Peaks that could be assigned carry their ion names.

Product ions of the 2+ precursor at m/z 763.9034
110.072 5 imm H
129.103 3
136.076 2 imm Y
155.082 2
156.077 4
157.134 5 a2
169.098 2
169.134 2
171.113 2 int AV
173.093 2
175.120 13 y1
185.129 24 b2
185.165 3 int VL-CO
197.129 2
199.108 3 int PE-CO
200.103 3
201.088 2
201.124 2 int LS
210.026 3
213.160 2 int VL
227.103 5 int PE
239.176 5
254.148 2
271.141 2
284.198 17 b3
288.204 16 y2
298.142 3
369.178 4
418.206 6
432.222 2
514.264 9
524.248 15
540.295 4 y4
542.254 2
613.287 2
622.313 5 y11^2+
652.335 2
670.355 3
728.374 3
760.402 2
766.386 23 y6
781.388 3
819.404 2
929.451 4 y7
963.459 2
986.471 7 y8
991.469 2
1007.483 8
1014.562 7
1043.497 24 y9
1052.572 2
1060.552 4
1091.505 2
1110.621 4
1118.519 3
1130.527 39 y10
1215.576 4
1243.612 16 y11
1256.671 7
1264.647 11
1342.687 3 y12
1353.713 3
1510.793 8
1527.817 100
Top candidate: LAVLSGGYPEHDLR
Match probability: 99%
PTMs: none; Elemental formula: C68H107N19O21; Monoisotopic mass: 1525.7889 Da; Mass error: +2.2 ppm; Share of listed intensity explained: 46%; Backbone bonds with an ion: 10 of 13; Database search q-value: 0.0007; Measured neutral mass: 1525.792 Da; Residues whose order the peaks leave open: L1-A2, P9-E10, H11-D12

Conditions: The sample originates from Streptomyces rimosus subsp. rimosus. The sample was digested using trypsin. The mass spectrometer was Q Exactive HF. Where isotope peaks gave a fragment's charge, it was converted to its singly charged m/z.